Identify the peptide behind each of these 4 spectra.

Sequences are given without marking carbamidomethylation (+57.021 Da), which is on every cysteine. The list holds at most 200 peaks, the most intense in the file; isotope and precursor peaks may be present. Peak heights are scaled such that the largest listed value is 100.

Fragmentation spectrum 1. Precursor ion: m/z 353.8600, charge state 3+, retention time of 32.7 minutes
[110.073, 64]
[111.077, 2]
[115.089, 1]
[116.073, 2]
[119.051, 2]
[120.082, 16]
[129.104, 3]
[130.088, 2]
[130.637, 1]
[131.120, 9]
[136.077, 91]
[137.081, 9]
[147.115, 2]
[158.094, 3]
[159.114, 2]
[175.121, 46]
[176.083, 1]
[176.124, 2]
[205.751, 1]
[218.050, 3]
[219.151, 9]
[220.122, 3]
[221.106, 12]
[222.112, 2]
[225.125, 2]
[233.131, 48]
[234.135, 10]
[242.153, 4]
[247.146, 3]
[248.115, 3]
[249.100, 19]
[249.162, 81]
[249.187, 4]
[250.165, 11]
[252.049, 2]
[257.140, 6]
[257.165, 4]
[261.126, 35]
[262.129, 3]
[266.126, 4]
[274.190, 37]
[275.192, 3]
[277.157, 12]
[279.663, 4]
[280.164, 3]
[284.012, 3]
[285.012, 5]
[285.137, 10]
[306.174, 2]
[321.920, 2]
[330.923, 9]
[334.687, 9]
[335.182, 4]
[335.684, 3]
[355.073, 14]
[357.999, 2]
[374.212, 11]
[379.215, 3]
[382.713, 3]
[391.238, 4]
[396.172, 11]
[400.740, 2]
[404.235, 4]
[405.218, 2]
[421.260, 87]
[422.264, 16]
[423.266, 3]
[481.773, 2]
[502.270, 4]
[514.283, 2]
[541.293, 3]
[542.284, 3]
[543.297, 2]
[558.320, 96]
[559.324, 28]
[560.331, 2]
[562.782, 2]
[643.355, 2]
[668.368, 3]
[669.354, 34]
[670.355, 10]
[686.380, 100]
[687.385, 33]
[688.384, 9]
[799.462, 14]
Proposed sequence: PYIQHFVR
Probability: 90%
Molecular formula: C51H74N14O11
Monoisotopic mass: 1058.5661 Da
Error: -7.5 ppm
Source protein: Leucine carboxyl methyltransferase 1 (LCMT1, Q9UIC8)
Annotation: 686.38 [y5], 558.32 [y4], 136.08 [immonium Y], 421.26 [y3], 249.16 [int(YI-CO)], 110.07 [immonium H], 233.13 [a2], 175.12 [y1], 274.19 [y2], 261.13 [b2], 669.35 [y5-NH3], 687.39 [y5 isotope], 559.32 [y4 isotope], 120.08 [immonium F], 422.26 [y3 isotope], 799.46 [y6], 277.16 [int(YI)], 250.17 [int(YI-CO) isotope], 374.21 [b3], 670.36 [y5-NH3 isotope], 285.14 [int(HF)], 234.14 [a2 isotope], 688.38 [y5 2nd isotope], 137.08 [immonium Y isotope], 219.15 [int(FV-CO)], 257.14 [int(HF-CO)], 502.27 [b4], 242.15 [int(IQ)], 266.13 [int(QH)], 404.24 [y3-NH3], 335.18 [y5-NH3++], 279.66 [y4++], 257.17 [y2-NH3], 158.09 [y1-NH3], 247.15 [int(FV)], 262.13 [b2 isotope], 541.29 [y4-NH3], 379.22 [int(IQH)], 335.68 [y5-NH3++ isotope], 423.27 [y3 2nd isotope], 275.19 [y2 isotope], 405.22 [int(YIQ)], 560.33 [y4 2nd isotope], 481.77 [y7++], 176.12 [y1 isotope], 111.08 [immonium H isotope]

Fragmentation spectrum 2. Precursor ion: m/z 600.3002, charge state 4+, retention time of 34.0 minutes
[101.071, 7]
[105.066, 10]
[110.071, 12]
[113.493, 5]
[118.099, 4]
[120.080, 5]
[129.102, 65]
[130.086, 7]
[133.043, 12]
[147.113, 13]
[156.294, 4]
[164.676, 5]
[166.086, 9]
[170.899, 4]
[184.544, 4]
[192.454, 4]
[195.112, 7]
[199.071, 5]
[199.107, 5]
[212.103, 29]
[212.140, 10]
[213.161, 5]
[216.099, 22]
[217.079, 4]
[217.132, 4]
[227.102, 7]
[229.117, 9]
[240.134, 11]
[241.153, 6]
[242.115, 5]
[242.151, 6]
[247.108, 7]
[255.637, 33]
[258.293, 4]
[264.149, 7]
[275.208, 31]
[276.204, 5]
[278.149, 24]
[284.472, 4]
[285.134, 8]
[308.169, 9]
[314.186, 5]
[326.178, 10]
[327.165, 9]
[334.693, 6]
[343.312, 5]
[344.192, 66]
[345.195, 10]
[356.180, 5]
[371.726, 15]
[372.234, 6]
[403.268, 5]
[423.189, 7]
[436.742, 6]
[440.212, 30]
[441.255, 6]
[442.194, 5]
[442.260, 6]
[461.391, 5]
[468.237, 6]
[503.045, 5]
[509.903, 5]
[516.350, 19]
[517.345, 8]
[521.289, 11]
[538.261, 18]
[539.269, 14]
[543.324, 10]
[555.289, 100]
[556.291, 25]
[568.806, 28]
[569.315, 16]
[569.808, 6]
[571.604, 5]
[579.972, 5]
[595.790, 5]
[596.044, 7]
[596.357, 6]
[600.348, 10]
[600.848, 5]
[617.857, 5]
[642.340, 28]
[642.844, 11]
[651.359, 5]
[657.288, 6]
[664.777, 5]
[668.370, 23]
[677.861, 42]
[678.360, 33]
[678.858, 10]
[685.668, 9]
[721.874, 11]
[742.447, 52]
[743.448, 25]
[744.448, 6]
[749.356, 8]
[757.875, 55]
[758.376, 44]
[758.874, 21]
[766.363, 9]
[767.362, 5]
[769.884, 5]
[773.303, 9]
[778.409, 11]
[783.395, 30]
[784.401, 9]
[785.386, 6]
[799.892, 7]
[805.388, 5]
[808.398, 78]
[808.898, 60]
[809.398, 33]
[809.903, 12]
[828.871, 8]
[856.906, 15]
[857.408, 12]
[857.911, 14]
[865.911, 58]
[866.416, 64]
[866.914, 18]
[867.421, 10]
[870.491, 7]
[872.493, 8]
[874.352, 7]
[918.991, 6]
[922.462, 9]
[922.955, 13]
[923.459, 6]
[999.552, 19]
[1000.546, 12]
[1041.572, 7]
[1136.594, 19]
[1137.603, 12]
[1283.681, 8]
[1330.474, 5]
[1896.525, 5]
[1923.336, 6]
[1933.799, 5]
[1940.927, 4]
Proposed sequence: KSQPNLDTCAFHEQPELQKK
Probability: 99%
Molecular formula: C103H164N30O34S
Monoisotopic mass: 2397.1747 Da
Error: -1.2 ppm
Annotation: 555.29 [b5], 808.40 [y13++], 344.19 [b3], 129.10 [y1-H2O], 866.42 [y14++ isotope], 808.90 [y13++ isotope], 865.91 [y14++], 757.88 [y12++], 742.45 [y6], 758.38 [y12++ isotope], 677.86 [y11++], 678.36 [y11++ isotope], 809.40 [y13++ 2nd isotope], 275.21 [y2], 783.40 [b7], 440.21 [int(PNLD)], 212.10 [int(PN)], 642.34 [y10++], 568.81 [y9++], 743.45 [y6 isotope], 556.29 [b5 isotope], 278.15 [b5++], 668.37 [b6], 216.10 [int(SQ)], 758.87 [y12++ 2nd isotope], 516.35 [y4], 999.55 [y8], 1136.59 [y9], 538.26 [b5-NH3], 866.91 [y14++ 2nd isotope], 371.73 [y6++], 856.91 [y14-H2O++], 857.91 [y14-H2O++ 2nd isotope], 922.96 [y15++ isotope], 147.11 [y1], 133.04 [immonium C(cam)], 857.41 [y14-H2O++ isotope], 110.07 [immonium H], 809.90 [y13++ 3rd isotope], 1137.60 [y9 isotope], 642.84 [y10++ isotope], 345.20 [b3 isotope], 678.86 [y11++ 2nd isotope], 867.42 [y14++ 3rd isotope], 326.18 [b3-H2O], 229.12 [int(LD)], 784.40 [b7 isotope], 327.17 [b3-NH3], 922.46 [y15++], 766.36 [b7-NH3], 685.67 [y17+++], 828.87 [b14++], 285.13 [int(FH)], 749.36 [y12-NH3++], 1283.68 [y10], 130.09 [y1-NH3], 101.07 [immonium Q], 870.49 [y7], 799.89 [y13-NH3++], 596.04 [precursor-NH3++++], 227.10 [int(PE)], 334.69 [b6++], 923.46 [y15++ 2nd isotope], 242.15 [int(LQ)], 744.45 [y6 2nd isotope], 767.36 [b7-NH3 isotope], 120.08 [immonium F], 595.79 [precursor-H2O++++], 199.11 [b2-NH3], 403.27 [y3], 1940.93 [y16-NH3]

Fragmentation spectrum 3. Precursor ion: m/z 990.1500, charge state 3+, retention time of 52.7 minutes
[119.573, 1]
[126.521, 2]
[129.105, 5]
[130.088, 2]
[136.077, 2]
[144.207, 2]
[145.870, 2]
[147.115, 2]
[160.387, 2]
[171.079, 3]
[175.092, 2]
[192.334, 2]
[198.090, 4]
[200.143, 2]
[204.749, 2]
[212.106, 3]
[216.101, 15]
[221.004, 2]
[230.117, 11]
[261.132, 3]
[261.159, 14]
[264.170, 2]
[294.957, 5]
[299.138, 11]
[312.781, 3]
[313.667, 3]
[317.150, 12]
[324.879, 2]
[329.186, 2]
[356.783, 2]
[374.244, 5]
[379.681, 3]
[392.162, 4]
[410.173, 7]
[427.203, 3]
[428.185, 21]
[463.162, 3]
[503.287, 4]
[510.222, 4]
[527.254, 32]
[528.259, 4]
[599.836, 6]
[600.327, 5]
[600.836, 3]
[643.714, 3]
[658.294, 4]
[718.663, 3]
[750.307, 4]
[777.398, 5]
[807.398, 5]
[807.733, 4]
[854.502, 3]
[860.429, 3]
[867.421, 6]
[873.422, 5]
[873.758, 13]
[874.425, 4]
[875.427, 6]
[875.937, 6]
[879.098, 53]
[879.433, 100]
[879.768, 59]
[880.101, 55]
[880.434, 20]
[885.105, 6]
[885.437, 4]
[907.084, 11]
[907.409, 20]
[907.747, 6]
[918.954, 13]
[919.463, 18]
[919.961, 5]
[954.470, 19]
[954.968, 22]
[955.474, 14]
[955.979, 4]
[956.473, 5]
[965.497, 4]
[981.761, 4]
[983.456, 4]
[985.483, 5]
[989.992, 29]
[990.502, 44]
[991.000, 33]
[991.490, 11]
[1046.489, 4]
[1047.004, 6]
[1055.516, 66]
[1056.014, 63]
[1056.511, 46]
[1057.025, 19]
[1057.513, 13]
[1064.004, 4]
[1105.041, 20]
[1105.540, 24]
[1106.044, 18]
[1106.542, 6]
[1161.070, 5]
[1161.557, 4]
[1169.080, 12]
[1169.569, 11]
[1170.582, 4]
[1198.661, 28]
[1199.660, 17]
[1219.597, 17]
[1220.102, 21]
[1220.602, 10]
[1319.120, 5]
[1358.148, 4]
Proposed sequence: [Carbamyl]-SGKQSTQVMAASMSAFDPLKNQDEINK
Probability: 90%
Molecular formula: C123H202N36O45S2
Monoisotopic mass: 2967.4066 Da
Error: +7.3 ppm
Source protein: Protein TFG (TFG, Q92734)
Annotation: 1055.52 [y19++], 1056.01 [y19++ isotope], 1056.51 [y19++ 2nd isotope], 1198.66 [y10], 1105.54 [y20++ isotope], 954.97 [y17++ isotope], 1105.04 [y20++], 954.47 [y17++], 919.46 [y16++ isotope], 1106.04 [y20++ 2nd isotope], 1219.60 [b12], 1199.66 [y10 isotope], 955.47 [y17++ 2nd isotope], 261.16 [y2], 918.95 [y16++], 1169.08 [y21++], 317.15 [int(QST)], 299.14 [b3-NH3], 230.12 [int(AAS)], 1220.60 [b12 isotope], 885.11 [y24+++], 875.43 [y15++], 1047.00 [y19-NH3++], 599.84 [y10++], 1106.54 [y20++ 3rd isotope], 919.96 [y16++ 2nd isotope], 129.11 [y1-H2O], 374.24 [y3], 955.98 [y17++ 3rd isotope], 885.44 [y24+++ isotope], 1046.49 [b20-NH3++], 503.29 [y4], 860.43 [y7], 427.20 [b4-NH3], 212.11 [int(AAS-H2O)], 329.19 [int(TQV)], 130.09 [y1-NH3], 147.12 [y1]

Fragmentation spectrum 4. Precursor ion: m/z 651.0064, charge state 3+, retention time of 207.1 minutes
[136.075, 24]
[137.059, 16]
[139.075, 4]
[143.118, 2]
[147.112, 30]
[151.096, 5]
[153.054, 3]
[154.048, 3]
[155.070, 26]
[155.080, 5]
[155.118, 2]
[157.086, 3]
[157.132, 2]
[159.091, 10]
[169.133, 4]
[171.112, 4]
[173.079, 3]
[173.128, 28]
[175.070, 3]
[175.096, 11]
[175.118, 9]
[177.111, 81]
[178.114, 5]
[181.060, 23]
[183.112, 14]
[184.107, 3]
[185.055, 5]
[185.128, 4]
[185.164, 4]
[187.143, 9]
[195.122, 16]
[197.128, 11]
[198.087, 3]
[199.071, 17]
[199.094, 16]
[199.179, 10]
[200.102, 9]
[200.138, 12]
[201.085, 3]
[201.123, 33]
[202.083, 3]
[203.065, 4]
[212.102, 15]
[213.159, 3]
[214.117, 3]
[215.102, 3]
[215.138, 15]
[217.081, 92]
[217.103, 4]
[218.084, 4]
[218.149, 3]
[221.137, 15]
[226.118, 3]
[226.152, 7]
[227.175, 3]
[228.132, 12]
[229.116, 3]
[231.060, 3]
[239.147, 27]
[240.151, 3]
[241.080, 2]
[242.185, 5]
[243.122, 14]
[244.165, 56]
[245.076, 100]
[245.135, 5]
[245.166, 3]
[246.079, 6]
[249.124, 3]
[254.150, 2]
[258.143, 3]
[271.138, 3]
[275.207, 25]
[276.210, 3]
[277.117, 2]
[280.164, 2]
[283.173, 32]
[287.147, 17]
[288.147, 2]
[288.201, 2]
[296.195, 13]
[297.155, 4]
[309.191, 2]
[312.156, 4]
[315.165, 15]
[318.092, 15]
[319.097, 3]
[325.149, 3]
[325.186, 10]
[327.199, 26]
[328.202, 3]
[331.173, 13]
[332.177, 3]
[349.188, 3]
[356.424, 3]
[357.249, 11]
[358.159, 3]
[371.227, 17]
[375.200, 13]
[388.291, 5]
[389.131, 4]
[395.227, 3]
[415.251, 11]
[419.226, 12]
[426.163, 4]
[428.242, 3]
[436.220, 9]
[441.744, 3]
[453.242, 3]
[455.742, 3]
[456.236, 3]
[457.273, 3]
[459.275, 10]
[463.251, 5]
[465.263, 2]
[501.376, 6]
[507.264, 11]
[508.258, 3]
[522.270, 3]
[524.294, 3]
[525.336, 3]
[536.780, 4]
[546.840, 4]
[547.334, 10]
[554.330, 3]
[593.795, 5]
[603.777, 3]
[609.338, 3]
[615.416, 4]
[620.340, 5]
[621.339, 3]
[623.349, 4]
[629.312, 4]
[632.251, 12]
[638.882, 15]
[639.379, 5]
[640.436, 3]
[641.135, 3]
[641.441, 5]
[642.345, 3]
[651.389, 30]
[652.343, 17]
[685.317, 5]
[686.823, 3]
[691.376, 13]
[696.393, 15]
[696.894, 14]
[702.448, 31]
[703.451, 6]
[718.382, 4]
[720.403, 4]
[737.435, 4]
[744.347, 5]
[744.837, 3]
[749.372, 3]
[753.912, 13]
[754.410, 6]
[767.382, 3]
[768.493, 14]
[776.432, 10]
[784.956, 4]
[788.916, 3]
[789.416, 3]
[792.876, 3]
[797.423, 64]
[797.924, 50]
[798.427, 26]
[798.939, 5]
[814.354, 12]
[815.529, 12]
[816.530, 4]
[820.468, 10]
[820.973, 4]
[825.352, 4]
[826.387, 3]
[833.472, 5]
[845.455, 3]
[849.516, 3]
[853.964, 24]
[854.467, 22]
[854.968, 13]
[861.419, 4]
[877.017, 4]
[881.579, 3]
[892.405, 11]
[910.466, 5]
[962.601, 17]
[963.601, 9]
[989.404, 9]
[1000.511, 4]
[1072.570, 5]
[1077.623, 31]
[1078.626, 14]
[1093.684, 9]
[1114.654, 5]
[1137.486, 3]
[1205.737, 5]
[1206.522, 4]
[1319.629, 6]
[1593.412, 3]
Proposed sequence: DEISDDAKDFISNLLKK
Probability: 99%
Molecular formula: C85H139N21O31
Monoisotopic mass: 1949.9946 Da
Error: +1.4 ppm
Source protein: Myosin light chain kinase, smooth muscle (MYLK, Q15746)
Annotation: 245.08 [b2], 217.08 [a2], 797.42 [y14++], 797.92 [y14++ isotope], 702.45 [y6], 1077.62 [y9], 147.11 [y1], 798.43 [y14++ 2nd isotope], 275.21 [y2], 853.96 [y15++], 854.47 [y15++ isotope], 962.60 [y8], 318.09 [int(SDD)], 315.17 [int(DAK)], 696.39 [y12++], 638.88 [y11++], 1078.63 [y9 isotope], 696.89 [y12++ isotope], 854.97 [y15++ 2nd isotope], 753.91 [y13++], 815.53 [y7], 963.60 [y8 isotope], 989.40 [b9], 246.08 [b2 isotope], 703.45 [y6 isotope], 501.38 [y4], 754.41 [y13++ isotope], 388.29 [y3], 639.38 [y11++ isotope], 1205.74 [y10], 615.42 [y5], 816.53 [y7 isotope], 218.08 [a2 isotope], 389.13 [int(SDDA)], 276.21 [y2 isotope], 358.16 [b3], 788.92 [y14-NH3++], 845.46 [y15-NH3++], 789.42 [y14-NH3++ isotope], 319.10 [int(SDD) isotope]

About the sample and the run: organism=Homo sapiens. Which fragmentation method? HCD.